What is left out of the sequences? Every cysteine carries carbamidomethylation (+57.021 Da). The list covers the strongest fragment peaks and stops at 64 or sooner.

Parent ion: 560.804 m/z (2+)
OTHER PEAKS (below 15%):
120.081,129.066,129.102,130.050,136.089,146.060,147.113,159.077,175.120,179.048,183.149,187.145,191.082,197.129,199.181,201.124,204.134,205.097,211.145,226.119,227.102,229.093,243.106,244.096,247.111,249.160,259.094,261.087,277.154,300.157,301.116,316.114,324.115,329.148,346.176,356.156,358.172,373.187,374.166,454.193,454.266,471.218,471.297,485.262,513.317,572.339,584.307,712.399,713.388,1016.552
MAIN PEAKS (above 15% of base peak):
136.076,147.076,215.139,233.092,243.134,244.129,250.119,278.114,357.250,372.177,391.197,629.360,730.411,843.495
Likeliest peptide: NYITGTNPLK [high]
Mods: none | Molecular formula: C50H81N13O16 | Calculated monoisotopic mass: 1119.5924 Da | Explained intensity: 62% | Bonds covered: 7 of 9 | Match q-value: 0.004 | Protein's organism: Homo sapiens | Observed mass: 1119.593 Da | Peptide ends: one end was not made by the enzyme | Order not fixed by the main ion series: N1-Y2, P8-L9
Ion assignments: 147.113 y1, 357.250 y3, 471.297 y4, 572.339 y5, 629.360 y6, 730.411 y7, 843.495 y8, 278.114 b2, 391.197 b3, 129.102 y1-H2O, 454.266 y4-NH3, 712.399 y7-H2O, 713.388 y7-NH3, 261.087 b2-NH3, 373.187 b3-H2O, 374.166 b3-NH3, 250.119 a2, 159.077 internal TG, 183.149 internal PL-CO, 187.145 internal IT-CO, 197.129 internal IT-H2O, 211.145 internal PL, 215.139 internal IT, 249.160 internal YI-CO, 277.154 internal YI, 136.076 imm. Y

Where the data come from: Organism: Homo sapiens. The proteins underwent trypsin digestion. MS instrument: Orbitrap Exploris 480 | fragmentation: HCD.